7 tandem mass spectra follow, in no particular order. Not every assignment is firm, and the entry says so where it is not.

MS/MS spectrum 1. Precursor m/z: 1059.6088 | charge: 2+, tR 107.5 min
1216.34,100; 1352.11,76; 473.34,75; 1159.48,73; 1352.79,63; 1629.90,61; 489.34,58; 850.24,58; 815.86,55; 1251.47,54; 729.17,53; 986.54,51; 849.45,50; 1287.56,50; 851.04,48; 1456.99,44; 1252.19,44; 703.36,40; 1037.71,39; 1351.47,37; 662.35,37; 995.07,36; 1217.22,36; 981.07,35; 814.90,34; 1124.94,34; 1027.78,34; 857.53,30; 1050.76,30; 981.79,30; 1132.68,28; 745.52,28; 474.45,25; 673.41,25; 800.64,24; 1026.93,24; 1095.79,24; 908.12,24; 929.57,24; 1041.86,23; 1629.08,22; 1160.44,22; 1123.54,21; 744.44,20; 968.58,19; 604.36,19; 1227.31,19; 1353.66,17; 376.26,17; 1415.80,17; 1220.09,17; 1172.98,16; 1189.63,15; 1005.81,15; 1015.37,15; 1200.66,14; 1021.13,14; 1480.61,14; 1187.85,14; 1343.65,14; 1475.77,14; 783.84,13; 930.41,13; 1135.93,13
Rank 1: (+229.16)-MEGDLK(+229.16)GPEVDIK(+229.16)
Confidence: almost certain, 99%
Alternatives: none close
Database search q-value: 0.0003; From protein: Neuroblast differentiation-associated protein AHNAK (AHNAK, Q09666); Precursor neutral mass: 2117.203 Da
Identified fragments:
376.26,y1
489.34,y2
604.36,y3
662.35,b4
703.36,y4
729.17,y9^2+
814.90,y11^2+
929.57,y6
930.41,y6 iso1
968.58,y7-H2O
986.54,y7
1050.76,precursor-H2O^2+
1132.68,b6
1189.63,b7
1415.80,b9
1456.99,y9
1629.08,y11
1629.90,b11

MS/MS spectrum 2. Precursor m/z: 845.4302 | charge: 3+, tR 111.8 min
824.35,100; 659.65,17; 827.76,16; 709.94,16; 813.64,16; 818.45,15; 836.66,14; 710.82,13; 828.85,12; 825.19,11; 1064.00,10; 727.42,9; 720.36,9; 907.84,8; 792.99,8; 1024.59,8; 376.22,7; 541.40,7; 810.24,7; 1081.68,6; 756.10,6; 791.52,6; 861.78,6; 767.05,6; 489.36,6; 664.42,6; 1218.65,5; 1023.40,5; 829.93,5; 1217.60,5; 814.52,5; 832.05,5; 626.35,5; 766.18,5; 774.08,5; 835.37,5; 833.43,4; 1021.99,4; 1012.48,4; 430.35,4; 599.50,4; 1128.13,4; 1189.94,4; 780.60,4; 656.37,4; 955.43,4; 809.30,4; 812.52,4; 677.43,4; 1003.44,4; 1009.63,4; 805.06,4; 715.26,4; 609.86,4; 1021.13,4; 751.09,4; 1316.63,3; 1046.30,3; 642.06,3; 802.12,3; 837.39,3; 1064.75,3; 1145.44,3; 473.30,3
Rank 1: (+229.16)-M(+15.99)DIDAPDVDVHGPDWHLK(+229.16)
Confidence: almost certain, 99%
Alternatives: none close
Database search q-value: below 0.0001; From protein: Neuroblast differentiation-associated protein AHNAK (AHNAK, Q09666); Precursor neutral mass: 2533.269 Da
Identified fragments:
376.22,y1
489.36,y2
626.35,y3
659.65,y9^2+
720.36,b4
727.42,b11^2+
791.52,b5
812.52,y4
824.35,y12^2+
907.84,y14^2+
1003.44,b7
1024.59,y6
1081.68,y7
1217.60,b9
1218.65,y8
1316.63,b10

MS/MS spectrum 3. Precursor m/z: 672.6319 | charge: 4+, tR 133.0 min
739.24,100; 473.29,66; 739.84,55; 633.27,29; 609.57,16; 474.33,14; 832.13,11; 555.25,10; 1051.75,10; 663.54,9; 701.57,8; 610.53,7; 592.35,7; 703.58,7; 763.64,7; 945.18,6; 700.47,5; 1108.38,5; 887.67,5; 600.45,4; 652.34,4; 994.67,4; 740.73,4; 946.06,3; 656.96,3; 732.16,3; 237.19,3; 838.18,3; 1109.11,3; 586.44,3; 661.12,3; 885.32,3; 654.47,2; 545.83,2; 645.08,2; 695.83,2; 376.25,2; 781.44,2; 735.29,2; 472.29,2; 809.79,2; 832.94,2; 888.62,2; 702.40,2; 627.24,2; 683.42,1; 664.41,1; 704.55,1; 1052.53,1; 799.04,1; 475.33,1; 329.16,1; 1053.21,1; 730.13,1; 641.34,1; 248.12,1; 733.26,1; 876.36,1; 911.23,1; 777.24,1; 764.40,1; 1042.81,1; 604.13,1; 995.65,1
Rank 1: (+229.16)-ISMPGFK(+229.16)GEGPDVDVNLPK(+229.16)
Confidence: almost certain, 99%
Alternatives: none close
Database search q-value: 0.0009; From protein: Neuroblast differentiation-associated protein AHNAK (AHNAK, Q09666); Precursor neutral mass: 2686.498 Da
Identified fragments:
237.19,y2^2+
473.29,y2
474.33,y2 iso1
586.44,y3
609.57,y13^3+
633.27,y10-H2O^2+ or y10-NH3^2+
700.47,y4
703.58,b9^2+
732.16,b10^2+
838.18,b12^2+
887.67,b13^2+
945.18,b14^2+
994.67,b15^2+
1051.75,b16^2+
1108.38,b17^2+

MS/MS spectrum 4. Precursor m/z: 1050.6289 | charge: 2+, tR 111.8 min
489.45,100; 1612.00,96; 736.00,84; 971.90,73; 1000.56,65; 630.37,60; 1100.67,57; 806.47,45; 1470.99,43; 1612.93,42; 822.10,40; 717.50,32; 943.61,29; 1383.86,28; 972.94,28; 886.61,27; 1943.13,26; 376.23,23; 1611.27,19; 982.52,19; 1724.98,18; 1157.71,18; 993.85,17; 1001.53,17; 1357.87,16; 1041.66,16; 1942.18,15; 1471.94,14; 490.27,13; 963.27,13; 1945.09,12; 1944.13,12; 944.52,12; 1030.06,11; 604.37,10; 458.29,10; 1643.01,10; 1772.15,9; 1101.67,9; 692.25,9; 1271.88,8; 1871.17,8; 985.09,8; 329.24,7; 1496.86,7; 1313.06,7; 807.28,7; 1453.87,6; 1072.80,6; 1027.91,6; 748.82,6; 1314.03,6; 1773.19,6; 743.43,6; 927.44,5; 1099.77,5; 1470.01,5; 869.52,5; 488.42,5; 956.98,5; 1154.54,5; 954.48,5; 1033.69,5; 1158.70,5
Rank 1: (+229.16)-VEGDLK(+229.16)GPEIDIK(+229.16)
Confidence: almost certain, 99%
Alternatives: none close
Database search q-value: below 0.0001; From protein: Neuroblast differentiation-associated protein AHNAK (AHNAK, Q09666); Precursor neutral mass: 2099.243 Da
Identified fragments:
329.24,b1
376.23,y1
458.29,b2
489.45,y2
490.27,y2 iso1
604.37,y3
630.37,b4
717.50,y4
736.00,y9^2+
743.43,b5
806.47,b11^2+
822.10,y11^2+
886.61,y12^2+
943.61,y6
944.52,y6 iso1
982.52,y7-H2O
1000.56,y7
1001.53,y7 iso1
1041.66,precursor-H2O^2+
1072.80,a6
1100.67,b6
1101.67,b6 iso1
1157.71,b7
1158.70,b7 iso1
1357.87,y8
1383.86,b9
1453.87,y9-NH3
1470.99,y9
1471.94,y9 iso1
1496.86,b10
1612.00,b11
1612.93,b11 iso1
1643.01,y11
1724.98,b12
1772.15,y12
1773.19,y12 iso1

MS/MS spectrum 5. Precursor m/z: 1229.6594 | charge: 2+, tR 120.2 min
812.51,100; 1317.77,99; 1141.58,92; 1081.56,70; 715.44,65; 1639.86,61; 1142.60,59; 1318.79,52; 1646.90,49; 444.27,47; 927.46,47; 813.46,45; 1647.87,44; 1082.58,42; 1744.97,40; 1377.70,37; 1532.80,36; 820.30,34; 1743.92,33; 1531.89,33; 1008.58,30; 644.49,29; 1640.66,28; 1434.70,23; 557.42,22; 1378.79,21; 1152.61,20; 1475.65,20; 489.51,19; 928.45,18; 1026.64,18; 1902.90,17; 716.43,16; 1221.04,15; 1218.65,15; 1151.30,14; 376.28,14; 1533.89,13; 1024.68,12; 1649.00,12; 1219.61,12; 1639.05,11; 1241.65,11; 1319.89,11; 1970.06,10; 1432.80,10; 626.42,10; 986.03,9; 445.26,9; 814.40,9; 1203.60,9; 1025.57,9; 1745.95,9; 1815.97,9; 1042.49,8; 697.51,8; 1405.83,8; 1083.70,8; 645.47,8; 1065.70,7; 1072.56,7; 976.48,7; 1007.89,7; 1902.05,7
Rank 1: (+229.16)-VDISAPDVDVHGPDWHLK(+229.16)
Confidence: almost certain, 99%
Alternatives: none close
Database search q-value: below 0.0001; From protein: Neuroblast differentiation-associated protein AHNAK (AHNAK, Q09666); Precursor neutral mass: 2457.304 Da
Identified fragments:
376.28,y1
444.27,b2
445.26,b2 iso1
489.51,y2
557.42,b3
626.42,y3 or b4-H2O
644.49,b4
645.47,b4 iso1
697.51,b5-H2O
715.44,b5
716.43,b5 iso1
812.51,y4 or b6
927.46,y5 or b7
976.48,b16-H2O^2+
1007.89,y16^2+
1008.58,b8-H2O
1024.68,y6
1025.57,y6 iso1
1026.64,b8
1065.70,y17^2+
1081.56,y7
1082.58,y7 iso1
1141.58,b9
1142.60,b9 iso1
1218.65,y8
1219.61,y8 iso1
1317.77,y9
1318.79,y9 iso1
1377.70,b11
1378.79,b11 iso1
1432.80,y10
1434.70,b12
1531.89,y11
1532.80,y11 iso1
1646.90,y12
1647.87,y12 iso1
1743.92,y13
1744.97,y13 iso1
1902.05,y15
1970.06,b16

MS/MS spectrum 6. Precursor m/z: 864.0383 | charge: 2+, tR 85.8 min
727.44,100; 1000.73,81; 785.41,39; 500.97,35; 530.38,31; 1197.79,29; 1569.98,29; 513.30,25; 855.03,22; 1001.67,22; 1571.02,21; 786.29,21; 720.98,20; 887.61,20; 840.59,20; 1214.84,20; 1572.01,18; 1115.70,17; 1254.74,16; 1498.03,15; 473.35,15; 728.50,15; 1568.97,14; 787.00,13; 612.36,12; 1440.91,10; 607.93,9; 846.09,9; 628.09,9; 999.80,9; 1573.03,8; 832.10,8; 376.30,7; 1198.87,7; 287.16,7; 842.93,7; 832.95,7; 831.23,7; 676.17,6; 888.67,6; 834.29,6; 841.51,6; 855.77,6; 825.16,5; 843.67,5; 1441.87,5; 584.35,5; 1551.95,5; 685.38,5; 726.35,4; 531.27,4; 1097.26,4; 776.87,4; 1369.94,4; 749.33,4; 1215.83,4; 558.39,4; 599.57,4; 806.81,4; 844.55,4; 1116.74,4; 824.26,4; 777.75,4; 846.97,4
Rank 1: (+229.16)-GPEVDIK(+229.16)GPK(+229.16)
Confidence: about even, 50%
Alternatives: (+229.16)-GPEVDLK(+229.16)GPK(+229.16) [about even, 50%]
Mass alone cannot separate the I and L versions.
Precursor neutral mass: 1726.062 Da
Identified fragments (first sequence):
287.16,b1
376.30,y1
473.35,y2
500.97,y5^2+
513.30,b3
530.38,y3
531.27,y3 iso1
558.39,y6^2+
584.35,a4
607.93,y7^2+
612.36,b4
628.09,b8^2+
720.98,y9^2+
727.44,b5
728.50,b5 iso1
840.59,b6
841.51,b6 iso1
855.03,precursor-H2O^2+
887.61,y4
888.67,y4 iso1
1000.73,y5
1001.67,y5 iso1
1115.70,y6
1116.74,y6 iso1
1197.79,b7
1198.87,b7 iso1
1214.84,y7
1215.83,y7 iso1
1254.74,b8
1440.91,y9
1441.87,y9 iso1

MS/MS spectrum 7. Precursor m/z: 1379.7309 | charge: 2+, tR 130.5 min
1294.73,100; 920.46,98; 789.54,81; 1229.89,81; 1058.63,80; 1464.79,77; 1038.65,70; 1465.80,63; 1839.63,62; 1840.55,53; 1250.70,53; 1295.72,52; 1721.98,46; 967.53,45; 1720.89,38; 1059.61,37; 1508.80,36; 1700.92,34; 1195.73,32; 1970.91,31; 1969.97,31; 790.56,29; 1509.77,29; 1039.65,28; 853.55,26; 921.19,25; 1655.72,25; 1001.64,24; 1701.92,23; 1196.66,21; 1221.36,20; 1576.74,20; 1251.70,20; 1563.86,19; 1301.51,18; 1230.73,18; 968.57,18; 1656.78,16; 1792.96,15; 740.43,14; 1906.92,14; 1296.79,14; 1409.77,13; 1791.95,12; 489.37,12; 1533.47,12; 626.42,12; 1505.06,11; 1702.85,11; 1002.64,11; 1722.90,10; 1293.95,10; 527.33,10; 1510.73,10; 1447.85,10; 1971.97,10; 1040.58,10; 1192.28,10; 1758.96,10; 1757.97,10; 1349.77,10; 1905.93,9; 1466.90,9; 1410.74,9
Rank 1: (+229.16)-APEVNLNAPDVDVHGPDWNLK(+229.16)
Confidence: almost certain, 99%
Alternatives: none close
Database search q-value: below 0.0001; From protein: Neuroblast differentiation-associated protein AHNAK (AHNAK, Q09666); Precursor neutral mass: 2757.447 Da
Identified fragments:
489.37,y2
527.33,b3
626.42,b4
740.43,b5
789.54,y4
790.56,y4 iso1
853.55,b6
967.53,b7
968.57,b7 iso1
1001.64,y6
1002.64,y6 iso1
1038.65,b8
1039.65,b8 iso1
1058.63,y7
1059.61,y7 iso1
1192.28,b20^2+
1195.73,y8
1196.66,y8 iso1
1229.89,y20^2+
1250.70,b10
1251.70,b10 iso1
1294.73,y9
1295.72,y9 iso1
1349.77,b11
1409.77,y10
1410.74,y10 iso1
1447.85,b12-NH3
1464.79,b12
1465.80,b12 iso1
1508.80,y11
1509.77,y11 iso1
1563.86,b13
1700.92,b14
1701.92,b14 iso1
1720.89,y13
1721.98,y13 iso1
1757.97,b15
1758.96,b15 iso1
1791.95,y14
1792.96,y14 iso1
1905.93,y15
1906.92,y15 iso1
1969.97,b17
1970.91,b17 iso1

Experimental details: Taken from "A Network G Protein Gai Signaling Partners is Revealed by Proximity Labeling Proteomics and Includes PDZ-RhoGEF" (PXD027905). The specimen is from Homo sapiens. Reduction with DTT, chloroacetamide alkylation, trypsin digestion, C18 desalting, TMT10plex labeling, pooled, high-pH reversed-phase fractionation into 8 fractions; nano-LC C18 50 cm, Orbitrap Fusion, multinotch SPS-MS3 quantitation. Proteins were subjected to digestion with trypsin. Tandem mass spectra were obtained on Orbitrap Fusion by means of CID fragmentation. Expect fragment mass errors of up to 0.5 m/z.